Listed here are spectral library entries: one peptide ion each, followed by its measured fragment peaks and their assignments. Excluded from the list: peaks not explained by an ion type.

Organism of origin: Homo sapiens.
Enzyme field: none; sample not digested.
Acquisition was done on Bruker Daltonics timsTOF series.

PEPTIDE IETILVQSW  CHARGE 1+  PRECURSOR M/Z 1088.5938
```
{570.344, 999} = b_5
{457.259, 973} = b_4
{651.399, 868} = b_6-H2O
{669.416, 853} = b_6
{542.346, 562} = a_5
{797.474, 489} = b_7
{439.249, 456} = b_4-H2O
{344.174, 452} = b_3
{552.332, 290} = b_5-H2O
{632.339, 197} = y_5
{728.395, 171} = y_6-NH3
{328.217, 171} = int(TIL)
{519.248, 169} = y_4
{420.185, 161} = y_3
{779.454, 129} = b_7-H2O
{429.262, 126} = a_4
{670.409, 97} = b_6 isotope
{884.503, 97} = b_8
{745.413, 93} = y_6
{846.464, 84} = y_7
{614.307, 72} = y_5-H2O
{769.471, 72} = a_7
{454.302, 57} = int(ILVQ)
{829.433, 54} = y_7-NH3
{243.126, 53} = b_2
{292.122, 53} = y_2
{502.230, 48} = y_4-NH3
```
Estimated probability: 99%

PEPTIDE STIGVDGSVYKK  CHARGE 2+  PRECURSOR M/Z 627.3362
```
{952.501, 999} = y_9
{1253.653, 588} = prec
{796.414, 513} = y_7
{1065.586, 370} = y_10
{681.391, 223} = y_6
{895.481, 112} = y_8
{438.264, 81} = y_3
{630.288, 65} = b_7
{359.185, 60} = b_4
{779.397, 48} = y_7-NH3
{934.491, 46} = y_9-H2O
{878.454, 29} = y_8-NH3
{458.254, 28} = b_5
{292.158, 21} = int(YK)
{1166.645, 17} = y_11
{979.460, 16} = b_10
{573.277, 13} = b_6
```
Estimated probability: 99%

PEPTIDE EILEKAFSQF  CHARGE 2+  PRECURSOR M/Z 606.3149
```
{969.500, 999} = y_8
{856.415, 462} = y_7
{666.376, 377} = b_6-H2O
{952.473, 365} = y_8-NH3
{813.444, 340} = b_7-H2O
{727.370, 330} = y_6
{839.389, 280} = y_7-NH3
{710.345, 241} = y_6-NH3
{900.478, 229} = b_8-H2O
{684.381, 195} = b_6
{1028.539, 175} = b_9-H2O
{951.499, 151} = y_8-H2O
{831.450, 138} = b_7
{442.259, 115} = int(LEKA)
{1046.539, 99} = b_9
{485.254, 98} = b_4
{215.136, 81} = a_2
{364.145, 73} = y_3-NH3
{338.203, 72} = b_3-H2O
{416.220, 59} = b_7(2+)
{918.485, 56} = b_8
{528.238, 50} = y_4
{599.281, 49} = y_5
{243.131, 48} = b_2
{381.175, 47} = y_3
{511.216, 44} = y_4-NH3
{276.131, 43} = y_2-H2O
{595.347, 38} = b_5-H2O
{709.376, 36} = y_6-H2O
{613.350, 34} = b_5
{1082.583, 31} = y_9
{838.408, 30} = y_7-H2O
{803.460, 30} = a_7
{890.478, 28} = a_8
```
Estimated probability: 99%

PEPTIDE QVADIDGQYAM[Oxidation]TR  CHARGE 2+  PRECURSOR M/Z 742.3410
```
{1483.677, 999} = prec
{1256.550, 855} = y_11
{957.405, 656} = y_8
{842.378, 588} = y_7
{1185.507, 336} = y_10
{657.301, 299} = y_5
{1070.485, 207} = y_9
{494.232, 191} = y_4
{625.276, 136} = b_6-NH3
{397.165, 126} = b_4-NH3
{893.403, 101} = y_8-CH4SO
{785.367, 100} = y_6
{510.246, 100} = b_5-NH3
{1192.561, 99} = y_11-CH4SO
{1292.555, 96} = b_12-NH3
{414.188, 80} = b_4
{1052.484, 79} = y_9-H2O
{396.190, 63} = b_4-H2O
{299.165, 46} = b_3
{940.373, 40} = y_8-NH3
{423.202, 38} = y_3
{584.253, 32} = y_10-H2O(2+)
```
Estimated probability: 99%

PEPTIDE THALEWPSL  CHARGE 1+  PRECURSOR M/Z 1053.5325
```
{738.346, 999} = b_6
{552.273, 909} = b_5
{710.354, 448} = a_6
{835.396, 231} = b_7
{423.226, 230} = b_4
{1035.503, 224} = prec-H2O
{500.240, 143} = int(ALEW)
{310.144, 139} = b_3
{316.184, 102} = y_3
{524.274, 81} = a_5
{744.376, 70} = y_6
{534.262, 54} = b_5-H2O
{502.254, 53} = y_4
{239.106, 48} = b_2
{836.410, 44} = b_7 isotope
```
Estimated probability: 99%

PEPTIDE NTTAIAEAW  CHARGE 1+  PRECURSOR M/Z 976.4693
```
{501.262, 999} = b_5
{701.341, 945} = b_7
{370.167, 931} = b_4-H2O
{388.179, 924} = b_4
{572.296, 797} = b_6
{684.318, 734} = b_7-NH3
{755.356, 715} = b_8-NH3
{554.287, 676} = b_6-H2O
{772.379, 643} = b_8
{483.252, 400} = b_5-H2O
{473.268, 339} = a_5
{754.366, 324} = b_8-H2O
{683.331, 305} = b_7-H2O
{555.277, 304} = b_6-NH3
{673.340, 236} = a_7
{589.290, 187} = y_5
{484.236, 185} = b_5-NH3
{385.203, 170} = int(AIAE)
{544.297, 162} = a_6
{958.462, 156} = prec-H2O
{744.382, 149} = a_8
{317.140, 131} = b_3
{405.172, 126} = y_3
{476.202, 121} = y_4
{357.206, 110} = int(TAIA)
{286.173, 76} = int(TAI)
{761.376, 71} = y_7
{314.166, 56} = int(IAE)
```
Estimated probability: 99%